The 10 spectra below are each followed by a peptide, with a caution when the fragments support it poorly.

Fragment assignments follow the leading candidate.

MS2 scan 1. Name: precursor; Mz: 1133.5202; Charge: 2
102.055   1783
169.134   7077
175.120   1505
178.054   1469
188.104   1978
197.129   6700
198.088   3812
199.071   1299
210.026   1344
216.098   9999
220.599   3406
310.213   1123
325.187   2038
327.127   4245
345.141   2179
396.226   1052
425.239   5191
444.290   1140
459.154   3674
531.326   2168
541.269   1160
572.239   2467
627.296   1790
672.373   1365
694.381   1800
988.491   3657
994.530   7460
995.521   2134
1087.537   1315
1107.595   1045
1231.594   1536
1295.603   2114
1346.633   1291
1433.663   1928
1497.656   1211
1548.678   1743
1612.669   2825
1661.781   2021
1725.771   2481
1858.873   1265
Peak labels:
175.120	y1 +R
444.290	y3 +K(fo)L
531.326	y4 +S
694.381	y5 +Y
988.491	y7 +FM(ox)
1295.603	y10 +GSY
1497.656	y12 +SD
1612.669	y13 +D
1725.771	y14 +L
216.098	b2 +NT
345.141	b3 +E
541.269	b5 +PV
1346.633	y11-CH4SO
1433.663	y12-CH4SO
1661.781	y14-CH4SO
198.088	b2-H2O
199.071	b2-NH3
327.127	b3-H2O
188.104	a2
169.134	internal-PV-CO
197.129	internal-PV
310.213	internal-PVL
425.239	internal-PVLD
627.296	internal-PVLDSD
102.055	E immonium
Shortlist:
* NTEPVLDSDGSYFM(ox)YSK(fo)LR 0.90
Error: -0.1 ppm

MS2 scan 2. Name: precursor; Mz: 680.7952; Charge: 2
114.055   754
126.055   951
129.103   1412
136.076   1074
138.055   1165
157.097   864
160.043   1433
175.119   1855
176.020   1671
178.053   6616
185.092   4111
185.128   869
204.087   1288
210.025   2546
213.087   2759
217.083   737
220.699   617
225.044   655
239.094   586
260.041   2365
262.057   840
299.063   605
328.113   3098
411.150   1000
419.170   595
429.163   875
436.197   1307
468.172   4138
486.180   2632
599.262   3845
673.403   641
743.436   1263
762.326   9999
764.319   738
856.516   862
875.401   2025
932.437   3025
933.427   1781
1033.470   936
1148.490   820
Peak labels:
175.119	y1 +R
436.197	y3 +C(cam)T
932.437	y7
1033.470	y8 +T
1148.490	y9 +D
213.087	b2 +TE(-h2o)
328.113	b3 +D
429.163	b4 +T
599.262	b6 +AV
762.326	b7 +Y
419.170	y3-NH3
411.150	b4-H2O
185.092	a2
217.083	internal-DT
136.076	Y immonium
Shortlist:
* TE(-h2o)DTAVYYC(cam)TR 0.50
* T(-h2o)EDTAVYYC(cam)TR 0.40
These differ only in where the modification sits.

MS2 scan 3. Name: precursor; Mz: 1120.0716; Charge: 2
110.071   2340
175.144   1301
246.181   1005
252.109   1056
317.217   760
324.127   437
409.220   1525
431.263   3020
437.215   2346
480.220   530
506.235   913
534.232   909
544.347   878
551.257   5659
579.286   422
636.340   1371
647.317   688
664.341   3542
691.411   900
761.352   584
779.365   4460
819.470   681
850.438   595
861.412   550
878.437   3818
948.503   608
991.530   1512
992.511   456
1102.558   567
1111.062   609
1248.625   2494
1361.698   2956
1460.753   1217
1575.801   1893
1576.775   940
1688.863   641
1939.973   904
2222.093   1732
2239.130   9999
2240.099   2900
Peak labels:
1575.801	y14
1688.863	y15 +I
1939.973	y17 +HN
437.215	b4
551.257	b5 +N
664.341	b6 +I
1576.775	b14
534.232	b5-NH3
647.317	b6-NH3
409.220	a4
1111.062	precursor-H2O(2+)
2239.130	precursor
324.127	internal-GEH
110.071	H immonium
Shortlist:
* LGEHNIE(me)VLEGNEQFINAAK 0.15
* LGEHNIEVLEGNE(me)QFINAAK 0.10
* LGEHNIEVLE(me)GNEQFINAAK 0.10
These differ only in where the modification sits.

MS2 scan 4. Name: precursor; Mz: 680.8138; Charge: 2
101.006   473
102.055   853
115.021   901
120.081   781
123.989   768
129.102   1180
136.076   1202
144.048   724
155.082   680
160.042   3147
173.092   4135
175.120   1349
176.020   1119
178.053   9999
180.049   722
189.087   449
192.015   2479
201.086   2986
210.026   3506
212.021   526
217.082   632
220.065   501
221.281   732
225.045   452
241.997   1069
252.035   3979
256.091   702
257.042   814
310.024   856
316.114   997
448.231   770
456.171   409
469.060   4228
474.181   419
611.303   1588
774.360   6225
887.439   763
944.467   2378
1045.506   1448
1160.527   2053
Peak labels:
175.120	y1 +R
448.231	y3 +C(pam)V
611.303	y4 +Y
774.360	y5 +Y
944.467	y7 +AV
1045.506	y8 +T
1160.527	y9 +D
201.086	b2 +AE
316.114	b3 +D
173.092	a2
102.055	E immonium
136.076	Y immonium
Shortlist:
* AEDTAVYYC(pam)VR 0.75

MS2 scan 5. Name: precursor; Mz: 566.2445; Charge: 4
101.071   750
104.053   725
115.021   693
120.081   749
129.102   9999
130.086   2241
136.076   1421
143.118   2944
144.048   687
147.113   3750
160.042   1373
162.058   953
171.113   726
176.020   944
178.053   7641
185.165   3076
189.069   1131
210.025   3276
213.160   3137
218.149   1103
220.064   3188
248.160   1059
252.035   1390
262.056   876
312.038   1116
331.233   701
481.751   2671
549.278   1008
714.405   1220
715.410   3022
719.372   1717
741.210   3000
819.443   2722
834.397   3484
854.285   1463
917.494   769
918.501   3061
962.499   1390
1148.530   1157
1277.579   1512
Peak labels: no ion series assigned
Shortlist: not identified

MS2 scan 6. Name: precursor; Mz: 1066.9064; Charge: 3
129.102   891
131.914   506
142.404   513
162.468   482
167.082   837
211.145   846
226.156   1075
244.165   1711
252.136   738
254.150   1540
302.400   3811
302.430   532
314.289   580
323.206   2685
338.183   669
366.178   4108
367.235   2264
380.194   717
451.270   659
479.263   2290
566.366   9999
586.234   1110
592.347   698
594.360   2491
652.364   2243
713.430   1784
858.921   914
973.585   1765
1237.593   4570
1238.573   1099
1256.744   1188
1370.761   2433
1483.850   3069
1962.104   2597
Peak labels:
244.165	y2 +PK
566.366	y5 +PPK
713.430	y6 +F
973.585	y8 +FI
1256.744	y11 +PSV
1370.761	y13 +GG
1483.850	y14 +L
1962.104	y19
211.145	b2 +IP
367.235	b3 +K(fo)
652.364	b6 +PST
1237.593	b12
129.102	y1-H2O
226.156	y2-H2O
252.136	internal-PPG
254.150	internal-PK(fo)
323.206	internal-PPK
366.178	internal-PPGN
479.263	internal-PPGNI
592.347	internal-PPGNIL
Shortlist:
* IPK(fo)PSTPPGSSC(cam)PPGNILGGPSVFIFPPKPK 0.25
* (fo)-IPKPSTPPGSSC(cam)PPGNILGGPSVFIFPPKPK 0.10
These differ only in where the modification sits.

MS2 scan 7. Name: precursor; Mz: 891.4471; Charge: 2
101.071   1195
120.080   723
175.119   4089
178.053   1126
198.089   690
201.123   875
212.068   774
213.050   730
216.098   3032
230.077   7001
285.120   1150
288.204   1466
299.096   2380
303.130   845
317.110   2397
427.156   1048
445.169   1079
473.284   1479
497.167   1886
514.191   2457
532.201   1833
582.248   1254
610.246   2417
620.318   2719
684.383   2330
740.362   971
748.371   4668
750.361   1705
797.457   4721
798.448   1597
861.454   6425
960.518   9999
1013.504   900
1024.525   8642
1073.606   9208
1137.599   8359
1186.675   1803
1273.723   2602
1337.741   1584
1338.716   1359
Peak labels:
175.119	y1 +R
288.204	y2 +L
620.318	y5 +MNS
748.371	y6 +Q
861.454	y7 +L
1024.525	y8 +Y
1137.599	y9 +L
230.077	b2 +DN
212.068	b2-H2O
213.050	b2-NH3
740.362	b7-H2O
201.123	internal-SL
101.071	Q immonium
Shortlist:
* DNAKN(deam)TLYLQMNSLR 0.90
Error: +1.0 ppm
Organism: Homo sapiens

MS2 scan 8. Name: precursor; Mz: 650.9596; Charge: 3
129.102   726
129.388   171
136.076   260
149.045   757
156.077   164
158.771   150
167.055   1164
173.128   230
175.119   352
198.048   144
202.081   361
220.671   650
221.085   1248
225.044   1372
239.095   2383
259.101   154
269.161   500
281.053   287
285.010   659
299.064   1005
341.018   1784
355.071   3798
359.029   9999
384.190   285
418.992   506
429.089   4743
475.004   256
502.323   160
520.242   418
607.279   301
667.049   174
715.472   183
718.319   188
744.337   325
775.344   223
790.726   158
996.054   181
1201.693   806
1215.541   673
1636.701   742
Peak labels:
175.119	y1 +R
520.242	y6
607.279	y7 +S
744.337	y8 +H
1215.541	y14
718.319	y16(2+) +GY
775.344	y18(2+) +GG
1636.701	y19 +S
202.081	b3 +GGS
384.190	b5-H2O
136.076	Y immonium
Shortlist:
* GGSISGGGYGSGGGK(fo)HSSGGGSR 0.30
* GGSISGGGYGS(fo)GGGKHSSGGGSR 0.10
These differ only in where the modification sits.

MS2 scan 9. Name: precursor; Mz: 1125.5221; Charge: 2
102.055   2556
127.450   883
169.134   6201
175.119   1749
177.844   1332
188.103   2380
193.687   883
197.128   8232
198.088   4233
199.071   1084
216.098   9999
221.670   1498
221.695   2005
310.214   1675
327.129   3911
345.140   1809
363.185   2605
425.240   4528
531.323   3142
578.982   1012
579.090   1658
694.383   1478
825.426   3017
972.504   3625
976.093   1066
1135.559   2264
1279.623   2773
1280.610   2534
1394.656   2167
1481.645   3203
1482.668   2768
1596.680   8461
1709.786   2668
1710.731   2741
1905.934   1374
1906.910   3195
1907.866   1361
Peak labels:
175.119	y1 +R
531.323	y4 +SK(fo)L
694.383	y5 +Y
825.426	y6 +M
972.504	y7 +F
1135.559	y8 +Y
1279.623	y10 +GS
1394.656	y11 +D
1481.645	y12 +S
1596.680	y13 +D
1709.786	y14 +L
1905.934	y16 +PV
216.098	b2 +NT
345.140	b3 +E
198.088	b2-H2O
199.071	b2-NH3
327.129	b3-H2O
188.103	a2
169.134	internal-PV-CO
197.128	internal-PV
310.214	internal-PVL
425.240	internal-PVLD
102.055	E immonium
Shortlist:
* NTEPVLDSDGSYFMYSK(fo)LR 0.90
Error: -0.6 ppm

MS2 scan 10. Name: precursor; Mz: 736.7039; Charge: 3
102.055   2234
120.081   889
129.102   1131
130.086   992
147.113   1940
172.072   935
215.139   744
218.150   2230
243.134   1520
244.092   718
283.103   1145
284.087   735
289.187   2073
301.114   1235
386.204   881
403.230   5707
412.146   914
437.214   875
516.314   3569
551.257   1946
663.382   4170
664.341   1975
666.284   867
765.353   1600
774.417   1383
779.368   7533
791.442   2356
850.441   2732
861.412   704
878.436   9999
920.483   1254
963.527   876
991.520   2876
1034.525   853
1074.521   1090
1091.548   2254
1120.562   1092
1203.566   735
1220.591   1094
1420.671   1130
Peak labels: no ion series assigned
Shortlist: none found

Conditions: Sample from Homo sapiens. The study asks which proteins interact with the inner dynein arm light intermediate chain DNALI1 in human sperm, to explain its role in sperm motility and asthenospermia. DNALI1 was immunoprecipitated from sperm of fertile men and compared with IgG control pull-downs, in triplicate. Peptides were produced with trypsin as the protease. Tandem mass spectra were obtained on Orbitrap Fusion. Multiply charged fragments may be listed at their singly charged m/z, since the data were charge-deconvoluted.